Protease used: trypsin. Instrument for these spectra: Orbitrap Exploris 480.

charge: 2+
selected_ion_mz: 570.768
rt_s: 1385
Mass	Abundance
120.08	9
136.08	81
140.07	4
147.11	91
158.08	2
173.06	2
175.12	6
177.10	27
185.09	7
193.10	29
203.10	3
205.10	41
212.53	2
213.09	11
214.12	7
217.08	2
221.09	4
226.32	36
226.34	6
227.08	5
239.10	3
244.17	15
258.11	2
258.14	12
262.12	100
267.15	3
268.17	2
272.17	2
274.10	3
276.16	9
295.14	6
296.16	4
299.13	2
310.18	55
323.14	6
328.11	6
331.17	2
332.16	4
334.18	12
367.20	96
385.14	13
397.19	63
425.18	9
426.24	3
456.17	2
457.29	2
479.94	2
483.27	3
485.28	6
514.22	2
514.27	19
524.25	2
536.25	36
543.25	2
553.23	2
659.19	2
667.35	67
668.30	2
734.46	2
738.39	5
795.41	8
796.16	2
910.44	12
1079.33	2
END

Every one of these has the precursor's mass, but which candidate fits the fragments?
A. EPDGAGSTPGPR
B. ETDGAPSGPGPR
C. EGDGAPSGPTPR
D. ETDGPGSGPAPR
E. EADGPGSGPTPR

ETDGAPSGPGPR, listed as B. Matched b and y ions per candidate: 3 for A, 9 for B, 2 for C, 5 for D and 2 for E.

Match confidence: 0.99
Identified fragments:
- 175.12: y1
- 203.10: a2
- 213.09: b2-H2O
- 272.17: y2
- 328.11: b3-H2O
- 334.18: y7²⁺
- 385.14: b4-H2O
- 426.24: y4
- 456.17: b5-H2O
- 483.27: y5
- 553.23: b6-H2O
- 667.35: y7
- 738.39: y8
- 795.41: y9
- 910.44: y10